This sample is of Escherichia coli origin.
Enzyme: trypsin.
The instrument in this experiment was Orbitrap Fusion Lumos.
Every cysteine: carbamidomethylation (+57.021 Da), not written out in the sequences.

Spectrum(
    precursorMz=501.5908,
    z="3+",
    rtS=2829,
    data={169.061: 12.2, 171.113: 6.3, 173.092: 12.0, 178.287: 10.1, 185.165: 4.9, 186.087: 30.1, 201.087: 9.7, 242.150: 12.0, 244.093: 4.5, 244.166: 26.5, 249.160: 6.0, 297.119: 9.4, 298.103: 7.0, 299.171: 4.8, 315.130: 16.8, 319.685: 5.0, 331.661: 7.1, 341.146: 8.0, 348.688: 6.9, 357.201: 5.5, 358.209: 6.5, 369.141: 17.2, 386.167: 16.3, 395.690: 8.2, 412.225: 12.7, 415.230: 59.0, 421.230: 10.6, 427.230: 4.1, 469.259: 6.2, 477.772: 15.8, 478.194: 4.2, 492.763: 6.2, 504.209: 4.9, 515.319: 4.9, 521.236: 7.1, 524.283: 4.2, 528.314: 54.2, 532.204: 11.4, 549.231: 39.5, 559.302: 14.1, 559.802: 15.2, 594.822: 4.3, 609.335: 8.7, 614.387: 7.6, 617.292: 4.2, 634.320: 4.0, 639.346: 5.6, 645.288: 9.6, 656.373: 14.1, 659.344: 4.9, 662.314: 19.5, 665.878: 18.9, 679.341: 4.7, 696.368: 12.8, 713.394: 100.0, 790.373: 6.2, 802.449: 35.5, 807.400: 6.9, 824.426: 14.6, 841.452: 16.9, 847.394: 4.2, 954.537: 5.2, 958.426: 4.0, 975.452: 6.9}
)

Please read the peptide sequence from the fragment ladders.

Neutral precursor mass: 1501.751 Da, from m/z 501.5908 at charge 3+.

We read the y series from the C-terminus, starting from water plus a proton (19.018):
y2 244.166: +225.148 = perhaps K + P (order unknown)
y3 358.209: +114.043 = N
y4 415.230: +57.021 = G
y5 528.314: +113.084 = L/I
y6 656.373: +128.059 = Q
y7 713.394: +57.021 = G
y8 841.452: +128.058 = Q
y9 954.537: +113.085 = L/I
From the final y ion to the whole peptide (MH+): 548.22 = an unassigned stretch

b series (read from the N-terminus; start 1.007, a proton):
b2 186.087: +185.080 = perhaps A + N, or G + Q (order unknown)
b3 315.130: +129.043 = E
b4 386.167: +71.037 = A
b5 549.231: +163.064 = Y
b6 662.314: +113.083 = L/I
b7 790.373: +128.059 = Q
b8 847.394: +57.021 = G
b9 975.452: +128.058 = Q

Partial sequence: <gap 185.080>EAYLQGQLGN<gap 225.148>. L = Leu or Ile.

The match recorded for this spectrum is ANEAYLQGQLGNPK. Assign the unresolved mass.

185.080: AN, 185.080 by calculation
225.148: PK, 225.148 by calculation
Calculated mass 1501.753 Da; observed 1501.751 Da.

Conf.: 0.99
Labelled peaks: 169.06 (b2-17), 171.11 (internal LG), 173.09 (internal EA-28), 186.09 (b2), 201.09 (internal EA), 242.15 (internal LQ), 244.09 (internal NE), 244.17 (y2), 297.12 (b3-18), 298.10 (b3-17), 299.17 (internal LQG), 315.13 (b3), 348.69 (y7-17^2+), 357.20 (y7^2+), 358.21 (y3), 369.14 (b4-17), 386.17 (b4), 415.23 (y4), 421.23 (y8^2+), 427.23 (internal LQGQ), 469.26 (y9-17^2+), 477.77 (y9^2+), 478.19 (internal NEAY), 521.24 (a5), 528.31 (y5), 532.20 (b5-17), 549.23 (b5), 559.30 (y10^2+), 559.80 (y10^2+ isotope), 594.82 (y11^2+), 634.32 (a6), 639.35 (y6-17), 645.29 (b6-17), 656.37 (y6), 659.34 (y12^2+), 662.31 (b6), 696.37 (y7-17), 713.39 (y7), 790.37 (b7), 824.43 (y8-17), 841.45 (y8), 847.39 (b8), 954.54 (y9), 958.43 (b9-17), 975.45 (b9)